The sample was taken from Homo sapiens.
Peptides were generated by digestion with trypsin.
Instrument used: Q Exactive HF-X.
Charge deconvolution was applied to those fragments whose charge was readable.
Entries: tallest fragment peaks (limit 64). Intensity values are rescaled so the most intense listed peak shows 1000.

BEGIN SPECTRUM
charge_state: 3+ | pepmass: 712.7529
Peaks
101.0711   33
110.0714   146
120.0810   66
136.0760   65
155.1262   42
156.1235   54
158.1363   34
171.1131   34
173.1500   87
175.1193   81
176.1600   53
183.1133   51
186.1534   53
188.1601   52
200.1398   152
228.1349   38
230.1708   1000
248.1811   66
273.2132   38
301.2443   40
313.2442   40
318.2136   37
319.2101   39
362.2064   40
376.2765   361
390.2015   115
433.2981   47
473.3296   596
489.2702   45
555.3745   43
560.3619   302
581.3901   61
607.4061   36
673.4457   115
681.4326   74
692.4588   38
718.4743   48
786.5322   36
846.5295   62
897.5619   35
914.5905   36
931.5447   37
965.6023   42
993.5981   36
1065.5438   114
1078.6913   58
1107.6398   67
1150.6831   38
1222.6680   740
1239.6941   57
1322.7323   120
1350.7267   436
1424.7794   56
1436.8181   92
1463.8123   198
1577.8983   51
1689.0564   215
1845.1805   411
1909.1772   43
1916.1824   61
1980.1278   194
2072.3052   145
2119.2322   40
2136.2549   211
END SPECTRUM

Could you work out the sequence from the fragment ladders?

The precursor's neutral mass is 2135.237 Da, given m/z 712.7529 and charge 3+.

Take water plus a proton (19.018) as the start and read the y series from the C-terminus:
y1 376.2765: +357.2587 = K(+229.16)
y2 473.3296: +97.0531 = P
y3 560.3619: +87.0323 = S
y4 673.4457: +113.0838 = L/I
y5 786.5322: +113.0865 = L/I
y6 914.5905: +128.0583 = Q
Last y -> MH+ (whole peptide): 1221.65 = a stretch of undetermined residues

In the b series, reading runs from the N-terminus and begins at a proton (1.007):
b1 390.2015: +389.1942 = C(+57.02) with the terminal +229.16
b2 489.2702: +99.0687 = V
b3 846.5295: +357.2593 = K(+229.16)
b4 993.5981: +147.0686 = F
b5 1107.6398: +114.0417 = N
b6 1222.6680: +115.0282 = D
b7 1350.7267: +128.0587 = Q
b8 1463.8123: +113.0856 = L/I

Match = (tmt)-C(cam)VK(tmt)FNDQLISPK(tmt), mass (calc.) = 2135.238 Da. These steps cannot tell L from I.

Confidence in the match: 99%
Peaks accounted for: 101.07 -> imm. Q, 120.08 -> imm. F, 230.17 -> cleaved tag, 362.21 -> a1, 376.28 -> y1, 390.20 -> b1, 473.33 -> y2, 489.27 -> b2, 560.36 -> y3, 673.45 -> y4, 786.53 -> y5, 846.53 -> b3, 897.56 -> y6-NH3, 914.59 -> y6, 965.60 -> a4, 993.60 -> b4, 1107.64 -> b5, 1222.67 -> b6, 1322.73 -> a7, 1350.73 -> b7, 1463.81 -> b8, 2136.25 -> prec